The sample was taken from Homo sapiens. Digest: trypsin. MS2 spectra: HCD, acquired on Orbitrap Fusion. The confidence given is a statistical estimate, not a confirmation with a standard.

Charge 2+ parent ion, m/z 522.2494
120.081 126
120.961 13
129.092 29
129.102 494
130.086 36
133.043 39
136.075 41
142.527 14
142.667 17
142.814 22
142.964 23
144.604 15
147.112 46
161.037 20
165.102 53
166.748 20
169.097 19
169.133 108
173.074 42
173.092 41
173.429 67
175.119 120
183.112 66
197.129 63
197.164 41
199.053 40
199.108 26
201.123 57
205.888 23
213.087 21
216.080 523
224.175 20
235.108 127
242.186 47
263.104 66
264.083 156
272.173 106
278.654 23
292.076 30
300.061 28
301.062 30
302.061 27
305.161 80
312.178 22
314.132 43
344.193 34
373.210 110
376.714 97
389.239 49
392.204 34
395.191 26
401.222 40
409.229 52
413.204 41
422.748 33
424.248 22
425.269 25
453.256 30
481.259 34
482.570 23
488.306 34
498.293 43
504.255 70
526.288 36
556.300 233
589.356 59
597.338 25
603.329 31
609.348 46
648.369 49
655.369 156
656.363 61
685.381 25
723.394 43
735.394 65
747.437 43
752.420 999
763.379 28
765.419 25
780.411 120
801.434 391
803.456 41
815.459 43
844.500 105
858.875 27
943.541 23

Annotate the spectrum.
| m/z | ion |
|---|---|
| 175.119 | y1 +R |
| 272.173 | y2 +P |
| 409.229 | y3 +H |
| 556.300 | y4 +F |
| 278.654 | y4^2 |
| 655.369 | y5 +V |
| 752.420 | y6 +P |
| 376.714 | y6^2 |
| 292.076 | b2 +C(+57.02)M |
| 392.204 | y3-NH3 |
| 735.394 | y6-NH3 |
| 133.043 | a1 |
| 264.083 | a2 |
| 481.259 | int. PVFH |
| 120.081 | F immonium |

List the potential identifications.
C(+57.02)MPVFHPR (99%)